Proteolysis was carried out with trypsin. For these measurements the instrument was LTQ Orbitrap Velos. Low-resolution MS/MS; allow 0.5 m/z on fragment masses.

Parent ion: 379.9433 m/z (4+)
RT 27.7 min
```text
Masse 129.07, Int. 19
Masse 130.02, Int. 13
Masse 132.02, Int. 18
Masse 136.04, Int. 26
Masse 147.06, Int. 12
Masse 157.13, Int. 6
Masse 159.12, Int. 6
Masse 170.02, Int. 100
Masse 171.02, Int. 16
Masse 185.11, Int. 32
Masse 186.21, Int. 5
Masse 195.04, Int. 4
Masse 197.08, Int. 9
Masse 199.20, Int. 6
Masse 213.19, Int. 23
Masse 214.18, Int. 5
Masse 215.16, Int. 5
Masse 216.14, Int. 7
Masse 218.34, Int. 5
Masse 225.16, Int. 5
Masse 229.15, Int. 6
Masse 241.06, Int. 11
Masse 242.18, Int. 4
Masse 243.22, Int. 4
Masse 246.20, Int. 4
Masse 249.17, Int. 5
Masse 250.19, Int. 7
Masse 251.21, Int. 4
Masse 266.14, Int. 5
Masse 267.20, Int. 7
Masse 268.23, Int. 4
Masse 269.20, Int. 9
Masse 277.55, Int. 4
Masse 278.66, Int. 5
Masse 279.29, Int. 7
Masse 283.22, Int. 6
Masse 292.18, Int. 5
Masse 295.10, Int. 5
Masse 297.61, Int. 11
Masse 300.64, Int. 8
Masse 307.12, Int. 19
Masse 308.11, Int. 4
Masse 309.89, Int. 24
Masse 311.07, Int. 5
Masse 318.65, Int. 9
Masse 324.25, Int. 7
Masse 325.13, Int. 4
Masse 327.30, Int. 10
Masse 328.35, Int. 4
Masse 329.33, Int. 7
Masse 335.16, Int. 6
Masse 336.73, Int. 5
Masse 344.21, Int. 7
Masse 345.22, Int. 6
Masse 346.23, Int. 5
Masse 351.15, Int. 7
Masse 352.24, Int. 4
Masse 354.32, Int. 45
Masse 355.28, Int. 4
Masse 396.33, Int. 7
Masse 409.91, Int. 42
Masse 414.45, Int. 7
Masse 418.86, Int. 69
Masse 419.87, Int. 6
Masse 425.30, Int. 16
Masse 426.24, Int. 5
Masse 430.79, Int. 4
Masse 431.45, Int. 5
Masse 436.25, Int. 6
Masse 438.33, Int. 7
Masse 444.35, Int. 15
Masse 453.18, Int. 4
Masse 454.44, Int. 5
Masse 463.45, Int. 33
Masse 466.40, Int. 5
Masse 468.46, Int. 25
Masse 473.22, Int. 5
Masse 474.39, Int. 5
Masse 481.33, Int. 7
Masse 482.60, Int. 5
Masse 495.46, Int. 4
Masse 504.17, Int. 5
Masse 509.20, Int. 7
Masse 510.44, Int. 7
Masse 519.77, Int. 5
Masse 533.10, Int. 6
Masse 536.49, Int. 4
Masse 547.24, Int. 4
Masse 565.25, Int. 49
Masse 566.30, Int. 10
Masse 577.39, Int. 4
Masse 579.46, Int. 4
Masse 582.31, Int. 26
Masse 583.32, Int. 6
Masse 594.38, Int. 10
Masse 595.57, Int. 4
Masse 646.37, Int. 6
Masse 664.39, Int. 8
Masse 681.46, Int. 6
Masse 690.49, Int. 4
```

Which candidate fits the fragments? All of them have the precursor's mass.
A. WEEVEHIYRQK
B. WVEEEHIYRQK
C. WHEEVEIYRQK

Chosen: C (WHEEVEIYRQK). b and y ions matched to peaks: 11 for A, 10 for B and 18 for C.

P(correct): 99%
Annotation:
ion	m/z
y1 +K	147.06
y4 +YRQ	594.38
y4 2+	297.61
y5 2+ +I	354.32
y6 2+ +E	418.86
y7 2+ +V	468.46
y10 3+ +HEE	444.35
b2 +WH	324.25
b4 +EE	582.31
a3	425.30
imm(Y)	136.04
b4 iso1	583.32
y4 iso1	595.57